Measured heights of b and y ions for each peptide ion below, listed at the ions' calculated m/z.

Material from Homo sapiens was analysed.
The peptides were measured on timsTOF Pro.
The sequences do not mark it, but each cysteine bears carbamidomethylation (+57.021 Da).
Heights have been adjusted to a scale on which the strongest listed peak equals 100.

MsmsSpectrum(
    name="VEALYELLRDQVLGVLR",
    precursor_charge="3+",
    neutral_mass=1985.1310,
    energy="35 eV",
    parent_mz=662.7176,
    ions=[(229.118, 100.0, "b2"), (300.155, 78.8, "b3"), (413.239, 36.4, "b4"), (444.293, 56.1, "y4"), (528.320, 70.5, "y9++"), (557.377, 31.1, "y5"), (584.862, 72.7, "y10++"), (641.404, 61.4, "y11++"), (656.445, 64.4, "y6"), (705.925, 68.9, "y12++"), (715.388, 45.5, "b12++"), (787.457, 71.2, "y13++"), (843.999, 81.1, "y14++"), (879.517, 43.9, "y15++"), (899.531, 58.3, "y8"), (944.039, 93.9, "y16++")]
)

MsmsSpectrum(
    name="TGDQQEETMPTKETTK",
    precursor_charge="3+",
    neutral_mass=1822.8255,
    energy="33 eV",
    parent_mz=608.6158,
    ions=[(402.727, 68.2, "y7++"), (478.251, 68.2, "y4"), (530.221, 40.3, "b5"), (606.346, 36.9, "y5"), (647.813, 54.0, "y11++"), (659.263, 47.2, "b6"), (707.393, 59.1, "y6"), (711.843, 48.9, "y12++"), (788.306, 22.7, "b7"), (804.446, 100.0, "y7"), (889.353, 40.9, "b8"), (935.487, 39.2, "y8"), (1036.534, 42.6, "y9"), (1294.620, 22.7, "y11")]
)

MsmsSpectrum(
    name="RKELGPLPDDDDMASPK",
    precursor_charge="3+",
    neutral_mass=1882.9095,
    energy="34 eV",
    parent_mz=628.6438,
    ions=[(414.246, 100.0, "b3"), (527.330, 87.5, "b4"), (545.721, 62.5, "y10++"), (584.352, 77.8, "b5"), (648.302, 86.1, "y6"), (763.329, 90.3, "y7"), (1090.436, 68.1, "y10")]
)

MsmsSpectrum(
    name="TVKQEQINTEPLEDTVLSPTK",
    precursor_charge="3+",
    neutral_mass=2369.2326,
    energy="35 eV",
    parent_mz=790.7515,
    ions=[(345.213, 82.5, "y3"), (432.245, 24.5, "y4"), (471.256, 60.8, "b8++"), (521.780, 52.4, "b9++"), (545.329, 16.1, "y5"), (586.301, 95.8, "b10++"), (600.330, 89.5, "y11++"), (714.378, 7.0, "b6"), (827.462, 49.0, "b7"), (860.472, 6.3, "y8"), (941.505, 36.4, "b8"), (989.515, 29.4, "y9"), (1013.521, 100.0, "b18++"), (1021.518, 42.7, "y18++"), (1199.652, 35.0, "y11")]
)

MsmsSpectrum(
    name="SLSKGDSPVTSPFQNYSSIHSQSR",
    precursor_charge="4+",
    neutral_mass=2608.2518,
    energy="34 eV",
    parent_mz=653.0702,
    ions=[(390.210, 68.4, "y3"), (588.299, 50.4, "b6"), (614.300, 35.3, "y5"), (653.810, 100.0, "y11++"), (675.331, 58.6, "b7"), (727.345, 91.0, "y12++"), (775.871, 73.7, "y13++"), (814.417, 45.9, "y7"), (819.387, 91.7, "y14++"), (871.452, 39.1, "b9"), (901.449, 45.9, "y8"), (1064.512, 27.1, "y9"), (1069.001, 6.8, "y19++"), (1431.711, 6.8, "b14")]
)